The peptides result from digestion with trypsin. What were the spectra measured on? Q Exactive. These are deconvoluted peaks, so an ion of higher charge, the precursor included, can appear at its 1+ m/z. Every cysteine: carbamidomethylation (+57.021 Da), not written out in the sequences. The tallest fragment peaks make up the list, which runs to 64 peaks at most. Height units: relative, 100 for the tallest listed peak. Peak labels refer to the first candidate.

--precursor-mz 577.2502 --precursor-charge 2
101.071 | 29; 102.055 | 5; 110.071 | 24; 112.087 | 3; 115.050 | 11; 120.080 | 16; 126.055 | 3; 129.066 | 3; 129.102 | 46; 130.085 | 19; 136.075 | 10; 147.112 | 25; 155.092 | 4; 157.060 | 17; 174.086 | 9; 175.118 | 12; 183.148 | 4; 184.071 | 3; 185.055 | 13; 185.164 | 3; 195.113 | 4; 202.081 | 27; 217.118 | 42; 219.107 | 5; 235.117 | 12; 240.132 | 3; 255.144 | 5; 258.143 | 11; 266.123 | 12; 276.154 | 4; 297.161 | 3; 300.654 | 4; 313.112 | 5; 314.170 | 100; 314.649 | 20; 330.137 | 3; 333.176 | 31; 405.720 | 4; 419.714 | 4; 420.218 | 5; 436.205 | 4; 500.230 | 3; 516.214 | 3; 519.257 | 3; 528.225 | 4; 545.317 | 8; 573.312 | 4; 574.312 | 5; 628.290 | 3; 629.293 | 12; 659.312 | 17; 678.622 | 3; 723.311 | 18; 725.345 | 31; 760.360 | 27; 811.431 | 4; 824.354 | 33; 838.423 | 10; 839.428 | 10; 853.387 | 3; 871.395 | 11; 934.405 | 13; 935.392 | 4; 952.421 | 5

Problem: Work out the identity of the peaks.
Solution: 147.112 y1 +K; 276.154 y2 +E; 333.176 y3 +G; 519.257 y4 +W; 723.311 y6 +M(ox)G; 824.354 y7 +T; 952.421 y8 +Q; 202.081 b2 +SN; 330.137 b3 +Q; 129.102 y1-H2O; 130.085 y1-NH3; 258.143 y2-H2O; 659.312 y6-CH4SO; 760.360 y7-CH4SO; 934.405 y8-H2O; 935.392 y8-NH3; 184.071 b2-H2O; 185.055 b2-NH3; 313.112 b3-NH3; 174.086 a2; 101.071 imm Q; 102.055 imm E

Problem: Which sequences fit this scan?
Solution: {"SNQTM(ox)GWGEK": "99%"}

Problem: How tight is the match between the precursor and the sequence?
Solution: Calc. m/z 577.2508, error -1.0 ppm.